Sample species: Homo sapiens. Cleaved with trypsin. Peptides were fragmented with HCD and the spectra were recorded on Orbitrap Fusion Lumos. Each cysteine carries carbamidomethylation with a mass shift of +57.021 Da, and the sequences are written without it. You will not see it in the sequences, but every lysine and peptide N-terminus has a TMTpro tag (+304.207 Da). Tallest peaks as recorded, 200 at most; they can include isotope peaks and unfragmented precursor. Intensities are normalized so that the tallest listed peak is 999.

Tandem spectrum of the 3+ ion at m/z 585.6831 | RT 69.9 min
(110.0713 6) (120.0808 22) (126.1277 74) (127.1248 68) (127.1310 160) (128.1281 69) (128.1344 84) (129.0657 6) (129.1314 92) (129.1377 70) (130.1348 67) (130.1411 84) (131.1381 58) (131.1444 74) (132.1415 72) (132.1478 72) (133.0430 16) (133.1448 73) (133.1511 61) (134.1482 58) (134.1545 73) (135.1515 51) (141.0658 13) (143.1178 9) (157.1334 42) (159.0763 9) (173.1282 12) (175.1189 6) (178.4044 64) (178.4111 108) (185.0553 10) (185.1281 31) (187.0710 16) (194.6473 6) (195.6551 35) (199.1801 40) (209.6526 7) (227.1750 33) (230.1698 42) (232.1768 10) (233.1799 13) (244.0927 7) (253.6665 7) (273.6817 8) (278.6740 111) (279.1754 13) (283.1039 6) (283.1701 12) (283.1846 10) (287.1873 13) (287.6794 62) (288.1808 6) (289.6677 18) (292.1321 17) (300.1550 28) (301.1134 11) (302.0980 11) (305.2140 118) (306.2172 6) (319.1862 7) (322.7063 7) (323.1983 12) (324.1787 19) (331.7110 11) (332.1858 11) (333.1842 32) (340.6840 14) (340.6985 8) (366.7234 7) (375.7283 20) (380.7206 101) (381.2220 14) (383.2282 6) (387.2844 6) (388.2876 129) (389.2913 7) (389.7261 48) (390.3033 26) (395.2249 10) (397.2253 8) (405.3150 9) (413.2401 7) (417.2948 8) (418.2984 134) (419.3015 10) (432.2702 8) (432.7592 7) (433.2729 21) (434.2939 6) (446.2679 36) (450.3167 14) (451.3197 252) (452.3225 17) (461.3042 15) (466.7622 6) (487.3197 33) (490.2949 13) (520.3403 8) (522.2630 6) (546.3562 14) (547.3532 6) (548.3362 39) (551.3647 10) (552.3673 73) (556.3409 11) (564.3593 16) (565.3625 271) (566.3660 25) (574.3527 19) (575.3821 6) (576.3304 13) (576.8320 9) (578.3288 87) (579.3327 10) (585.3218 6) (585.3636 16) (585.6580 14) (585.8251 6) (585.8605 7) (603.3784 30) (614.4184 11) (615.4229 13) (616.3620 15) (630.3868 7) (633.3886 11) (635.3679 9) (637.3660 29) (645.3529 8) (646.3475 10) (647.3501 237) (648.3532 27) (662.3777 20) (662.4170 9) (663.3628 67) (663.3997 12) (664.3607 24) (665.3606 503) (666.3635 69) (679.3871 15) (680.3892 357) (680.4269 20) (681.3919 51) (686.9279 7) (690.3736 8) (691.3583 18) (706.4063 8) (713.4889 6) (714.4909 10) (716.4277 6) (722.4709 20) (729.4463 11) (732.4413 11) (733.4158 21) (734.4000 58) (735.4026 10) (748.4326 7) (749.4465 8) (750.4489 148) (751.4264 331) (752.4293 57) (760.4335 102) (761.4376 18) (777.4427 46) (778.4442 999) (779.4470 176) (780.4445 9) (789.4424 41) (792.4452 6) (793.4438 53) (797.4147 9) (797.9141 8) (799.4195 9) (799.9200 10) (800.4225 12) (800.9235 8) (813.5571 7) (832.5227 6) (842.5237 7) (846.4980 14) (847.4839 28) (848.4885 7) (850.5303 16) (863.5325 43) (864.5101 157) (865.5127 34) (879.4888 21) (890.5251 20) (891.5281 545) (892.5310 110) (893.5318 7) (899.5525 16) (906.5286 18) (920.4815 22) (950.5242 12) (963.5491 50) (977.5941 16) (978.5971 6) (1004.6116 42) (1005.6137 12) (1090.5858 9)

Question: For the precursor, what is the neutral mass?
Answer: It comes to 1754.027 Da, via (m/z − 1.00728) × 3.

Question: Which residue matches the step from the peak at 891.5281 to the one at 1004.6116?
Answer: Difference 113.0835, in line with leucine or isoleucine (L/I) (residue mass 113.0841).

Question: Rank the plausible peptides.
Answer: ICSLILADNK
Certainty: 0.99

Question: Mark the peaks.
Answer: 451.3197 y1, 565.3625 y2, 283.1846 y2²⁺, 680.3892 y3, 340.6985 y3²⁺, 751.4264 y4, 864.5101 y5, 432.7592 y5²⁺, 977.5941 y6, 418.2984 b1, 578.3288 b2, 665.3606 b3, 778.4442 b4, 891.5281 b5, 1004.6116 b6, 434.2939 y1-NH3, 547.3532 y2-H2O, 548.3362 y2-NH3, 662.3777 y3-H2O, 663.3628 y3-NH3, 332.1858 y3-NH3²⁺, 733.4158 y4-H2O, 734.4000 y4-NH3, 846.4980 y5-H2O, 847.4839 y5-NH3, 647.3501 b3-H2O, 760.4335 b4-H2O, 390.3033 a1, 637.3660 a3, 750.4489 a4, 863.5325 a5, 157.1334 LA-CO internal, 159.0763 AD-CO internal, 185.1281 LA internal, 187.0710 AD internal, 199.1801 LI-CO internal, 227.1750 LI internal, 300.1550 LAD internal, 301.1134 ADN internal, 413.2401 ILAD internal, 133.0430 immonium C(cam), 305.2140 tag ion, 126.1277 tag reporter, 127.1248 tag reporter, 127.1310 tag reporter, 128.1281 tag reporter, 128.1344 tag reporter, 129.1314 tag reporter, 129.1377 tag reporter, 130.1348 tag reporter, 130.1411 tag reporter, 131.1381 tag reporter, 131.1444 tag reporter, 132.1415 tag reporter, 132.1478 tag reporter, 133.1448 tag reporter, 133.1511 tag reporter, 134.1482 tag reporter, 134.1545 tag reporter, 135.1515 tag reporter, 306.2172 tag ion M+1, 419.3015 b1 M+1, 452.3225 y1 M+1, 566.3660 y2 M+1, 579.3327 b2 M+1, 648.3532 b3-H2O M+1, 664.3607 y3-NH3 M+1, 666.3635 b3 M+1, 681.3919 y3 M+1, 735.4026 y4-NH3 M+1, 752.4293 y4 M+1, 761.4376 b4-H2O M+1, 779.4470 b4 M+1, 780.4445 b4 M+2, 848.4885 y5-NH3 M+1, 865.5127 y5 M+1, 892.5310 b5 M+1, 893.5318 b5 M+2, 978.5971 y6 M+1, 1005.6137 b6 M+1

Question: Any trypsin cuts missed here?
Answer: It has none.

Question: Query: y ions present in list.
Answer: y1, y2, y3, y4, y5 and y6.